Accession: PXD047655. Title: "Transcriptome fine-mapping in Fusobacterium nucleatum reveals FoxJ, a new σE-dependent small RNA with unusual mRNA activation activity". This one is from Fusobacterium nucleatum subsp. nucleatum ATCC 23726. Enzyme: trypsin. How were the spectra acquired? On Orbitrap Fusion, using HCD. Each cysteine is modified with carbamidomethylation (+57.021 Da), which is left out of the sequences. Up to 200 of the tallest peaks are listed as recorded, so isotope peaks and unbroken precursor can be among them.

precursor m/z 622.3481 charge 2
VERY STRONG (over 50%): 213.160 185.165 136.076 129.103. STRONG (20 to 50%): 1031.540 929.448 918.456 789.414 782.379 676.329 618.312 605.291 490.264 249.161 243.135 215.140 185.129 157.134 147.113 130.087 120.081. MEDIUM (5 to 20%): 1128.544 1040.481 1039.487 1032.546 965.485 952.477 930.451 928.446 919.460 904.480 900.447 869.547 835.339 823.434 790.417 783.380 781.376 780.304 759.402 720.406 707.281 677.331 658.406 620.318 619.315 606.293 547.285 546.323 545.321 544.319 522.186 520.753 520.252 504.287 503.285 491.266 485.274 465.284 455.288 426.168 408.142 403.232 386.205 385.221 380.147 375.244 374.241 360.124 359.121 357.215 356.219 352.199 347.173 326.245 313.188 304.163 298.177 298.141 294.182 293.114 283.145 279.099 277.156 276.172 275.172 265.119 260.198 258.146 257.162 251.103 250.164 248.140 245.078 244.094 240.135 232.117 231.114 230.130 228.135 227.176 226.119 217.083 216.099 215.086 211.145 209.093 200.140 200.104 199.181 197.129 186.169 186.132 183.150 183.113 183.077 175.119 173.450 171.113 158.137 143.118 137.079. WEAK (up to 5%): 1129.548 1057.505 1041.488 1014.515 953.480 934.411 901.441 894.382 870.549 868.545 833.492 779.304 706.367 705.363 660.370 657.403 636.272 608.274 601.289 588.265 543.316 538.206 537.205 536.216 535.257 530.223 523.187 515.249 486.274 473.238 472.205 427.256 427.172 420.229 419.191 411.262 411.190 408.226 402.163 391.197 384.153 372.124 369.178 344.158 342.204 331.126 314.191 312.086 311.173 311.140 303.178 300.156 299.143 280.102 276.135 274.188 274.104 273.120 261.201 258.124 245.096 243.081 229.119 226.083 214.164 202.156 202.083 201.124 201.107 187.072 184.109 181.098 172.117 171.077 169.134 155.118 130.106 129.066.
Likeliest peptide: VILELADSQQK, 0.99
Error: -0.3 ppm | Explained intensity: 32% | Bonds covered: 9 of 10 | Source protein: Ribosome maturation factor RimM (rimM, Q8RGK8) | Species: Fusobacterium nucleatum | Order not fixed by the main ion series: V1-I2
Fragment ions: 129.103 y1-18; 130.087 y1-17; 130.106 y1-18+i; 147.113 y1; 185.165 a2; 186.169 a2+i; 213.160 b2; 214.164 b2+i; 257.162 y2-18; 258.146 y2-17; 274.104 ADS internal; 275.172 y2; 300.156 LAD internal; 326.245 b3; 331.126 DSQ internal; 344.158 SQQ internal; 356.219 ILE internal; 385.221 y3-18; 386.205 y3-17; 402.163 ADSQ internal; 403.232 y3; 427.256 LELA internal; 455.288 b4; 473.238 y4-17; 490.264 y4; 491.266 y4+i; 588.265 y5-17; 605.291 y5; 606.293 y5+i; 676.329 y6; 677.331 y6+i; 789.414 y7; 790.417 y7+i; 900.447 y8-18; 918.456 y8; 919.460 y8+i; 1014.515 y9-17; 1031.540 y9; 1032.546 y9+i
Probably co-isolated: ITHLPTGIVVQCQDER, 3+, precursor 622.66. Ions: 175.119 y1; 215.140 b2; 304.163 y2; 352.199 b3; 419.191 y3; 465.284 b4; 707.281 y5; 720.406 b7; 833.492 b8; 835.339 y6; 934.411 y7